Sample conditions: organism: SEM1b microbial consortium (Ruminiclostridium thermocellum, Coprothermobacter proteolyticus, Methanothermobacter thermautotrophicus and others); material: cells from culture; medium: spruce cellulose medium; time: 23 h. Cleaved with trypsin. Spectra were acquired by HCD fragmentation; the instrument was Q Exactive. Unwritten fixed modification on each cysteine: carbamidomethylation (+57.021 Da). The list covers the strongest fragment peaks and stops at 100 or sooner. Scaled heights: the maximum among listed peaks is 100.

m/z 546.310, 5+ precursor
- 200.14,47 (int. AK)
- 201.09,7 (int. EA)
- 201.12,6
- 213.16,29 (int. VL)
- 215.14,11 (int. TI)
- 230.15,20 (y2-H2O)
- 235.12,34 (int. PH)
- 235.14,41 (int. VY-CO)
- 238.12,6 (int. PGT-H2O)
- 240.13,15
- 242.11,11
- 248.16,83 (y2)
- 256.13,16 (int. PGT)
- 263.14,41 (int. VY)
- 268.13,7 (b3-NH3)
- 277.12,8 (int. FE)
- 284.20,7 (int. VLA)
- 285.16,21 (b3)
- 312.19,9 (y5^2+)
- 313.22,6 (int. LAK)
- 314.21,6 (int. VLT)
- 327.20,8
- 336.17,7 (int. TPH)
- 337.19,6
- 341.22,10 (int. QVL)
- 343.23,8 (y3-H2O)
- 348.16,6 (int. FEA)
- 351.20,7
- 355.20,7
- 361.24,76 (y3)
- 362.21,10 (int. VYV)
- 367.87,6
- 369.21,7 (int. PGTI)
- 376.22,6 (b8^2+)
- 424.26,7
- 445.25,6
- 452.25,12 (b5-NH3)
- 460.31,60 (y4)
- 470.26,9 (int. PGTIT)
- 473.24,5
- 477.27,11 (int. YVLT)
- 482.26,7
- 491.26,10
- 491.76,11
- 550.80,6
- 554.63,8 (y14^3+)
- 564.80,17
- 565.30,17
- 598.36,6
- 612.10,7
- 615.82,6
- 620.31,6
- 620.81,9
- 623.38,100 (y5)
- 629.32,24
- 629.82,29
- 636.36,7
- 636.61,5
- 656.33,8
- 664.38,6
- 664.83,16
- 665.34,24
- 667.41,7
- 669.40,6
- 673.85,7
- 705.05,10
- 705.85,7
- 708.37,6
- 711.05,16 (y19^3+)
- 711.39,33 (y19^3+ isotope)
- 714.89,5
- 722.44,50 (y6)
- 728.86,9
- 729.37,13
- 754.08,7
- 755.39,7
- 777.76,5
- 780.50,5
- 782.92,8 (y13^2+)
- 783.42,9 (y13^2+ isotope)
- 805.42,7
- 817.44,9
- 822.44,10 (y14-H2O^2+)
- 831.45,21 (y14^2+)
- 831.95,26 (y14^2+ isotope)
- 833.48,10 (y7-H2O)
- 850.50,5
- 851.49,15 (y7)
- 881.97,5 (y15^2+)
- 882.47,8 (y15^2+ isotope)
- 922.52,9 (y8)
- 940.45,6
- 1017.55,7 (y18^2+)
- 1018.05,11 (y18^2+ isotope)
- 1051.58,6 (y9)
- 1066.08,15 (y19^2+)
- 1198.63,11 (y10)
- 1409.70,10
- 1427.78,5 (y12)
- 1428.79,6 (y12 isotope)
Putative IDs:
1. GQVLAKPGTITPHTKFEAEVYVLTK | confident
Monoisotopic mass: 2726.5007 Da | Bond coverage: 17 of 24 | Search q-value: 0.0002 | Protein's organism: Tepidimicrobium xylanilyticum